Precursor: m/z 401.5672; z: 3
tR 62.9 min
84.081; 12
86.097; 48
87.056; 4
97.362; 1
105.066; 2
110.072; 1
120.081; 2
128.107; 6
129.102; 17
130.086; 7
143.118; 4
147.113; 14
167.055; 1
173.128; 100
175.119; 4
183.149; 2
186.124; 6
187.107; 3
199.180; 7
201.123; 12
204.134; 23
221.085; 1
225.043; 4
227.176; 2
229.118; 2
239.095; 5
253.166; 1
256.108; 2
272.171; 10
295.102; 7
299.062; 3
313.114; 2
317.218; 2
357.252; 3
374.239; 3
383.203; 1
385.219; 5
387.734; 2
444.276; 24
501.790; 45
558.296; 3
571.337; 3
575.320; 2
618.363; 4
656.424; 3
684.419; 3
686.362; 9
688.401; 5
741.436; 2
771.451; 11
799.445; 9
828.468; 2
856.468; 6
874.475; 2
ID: SIDLRPFGIGK
ID confidence: 99%
Other candidates: none
Chemical formula: C55H91N15O15 | Monoisotopic mass: 1201.6819 Da | Share of listed intensity explained: 71% | Backbone bonds with an ion: 8 of 10 | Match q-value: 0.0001 | Protein's organism: Paracoccus denitrificans | Order not fixed by the main ion series: S1-I2, P6-F7
Annotated peaks:
Imm-K-NH3	84.08
Imm-L/I	86.10
Imm-F	120.08
y1-H2O+	129.10
y1-NH3+	130.09
y1+	147.11
a2+	173.13
y2-H2O+	186.12
y2-NH3+	187.11
b2+	201.12
y2+	204.13
int. ID	229.12
y3+	317.22
y4+	374.24
int. DLR	385.22
y7++	387.73
y8++	444.28
y9++	501.79
y6+	618.36

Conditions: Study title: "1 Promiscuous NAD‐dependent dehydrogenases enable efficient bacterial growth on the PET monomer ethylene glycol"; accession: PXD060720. The specimen is from Paracoccus denitrificans SD1. Enzyme: trypsin. Tandem mass spectra were obtained on Orbitrap Exploris 480 by means of HCD fragmentation.